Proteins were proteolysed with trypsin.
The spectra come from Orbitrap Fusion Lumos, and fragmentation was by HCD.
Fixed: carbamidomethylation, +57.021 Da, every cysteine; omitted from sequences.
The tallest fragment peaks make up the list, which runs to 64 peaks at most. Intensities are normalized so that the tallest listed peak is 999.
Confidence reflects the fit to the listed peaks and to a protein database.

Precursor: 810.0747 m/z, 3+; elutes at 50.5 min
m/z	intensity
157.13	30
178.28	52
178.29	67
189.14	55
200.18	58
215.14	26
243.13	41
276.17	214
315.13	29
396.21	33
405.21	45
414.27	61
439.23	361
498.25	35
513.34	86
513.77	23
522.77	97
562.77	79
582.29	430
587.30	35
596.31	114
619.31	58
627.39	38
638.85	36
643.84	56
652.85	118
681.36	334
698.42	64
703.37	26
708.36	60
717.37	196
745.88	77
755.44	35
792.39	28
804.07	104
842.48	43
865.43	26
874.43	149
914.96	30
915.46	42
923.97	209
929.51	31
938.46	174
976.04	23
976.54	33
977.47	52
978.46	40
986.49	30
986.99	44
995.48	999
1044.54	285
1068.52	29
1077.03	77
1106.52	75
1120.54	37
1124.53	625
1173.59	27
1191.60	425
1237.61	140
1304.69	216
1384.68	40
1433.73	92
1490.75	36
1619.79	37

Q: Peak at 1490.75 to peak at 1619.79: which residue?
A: That is a gap of 129.04, so it matches glutamate (E) (residue mass 129.04).

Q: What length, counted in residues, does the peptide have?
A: It has 22 residues.

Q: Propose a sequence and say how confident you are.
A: KATIVNAGSSDFLEGEQVE[Methyl]YSR[Methyl]
Reliability: good, 90%

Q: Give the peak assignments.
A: {"995.48": "y8", "1124.53": "y9", "582.29": "y4", "1191.60": "b12", "439.23": "y3", "681.36": "y5", "1044.54": "b11", "1304.69": "b13", "276.17": "y2", "923.97": "b18^2", "717.37": "b14^2", "938.46": "y7", "874.43": "b17^2", "1237.61": "y10", "652.85": "b13^2", "596.31": "b12^2", "804.07": "precursor-H2O^3", "522.77": "b11^2", "1433.73": "b14", "513.34": "b5", "562.77": "y9^2", "1077.03": "b20^2", "745.88": "b15^2", "1106.52": "y9-H2O", "698.42": "b7", "414.27": "b4", "708.36": "b14-H2O^2", "619.31": "y10^2", "643.84": "b13-H2O^2", "189.14": "y1", "977.47": "y8-H2O", "405.21": "y6^2", "986.99": "b19-NH3^2", "842.48": "b9", "915.46": "b18-NH3^2", "243.13": "int LE", "978.46": "y8-NH3", "1384.68": "y11", "627.39": "b6", "1120.54": "b21^2", "1619.79": "b16", "1490.75": "b15", "755.44": "b8", "587.30": "b12-H2O^2", "498.25": "y8^2", "396.21": "y6-H2O^2", "929.51": "b10", "986.49": "b19-H2O^2", "914.96": "b18-H2O^2", "315.13": "int GEQ", "1068.52": "b20-NH3^2", "792.39": "y6-NH3", "1173.59": "b12-H2O", "215.14": "int TI", "865.43": "b17-H2O^2", "513.77": "b11-H2O^2"}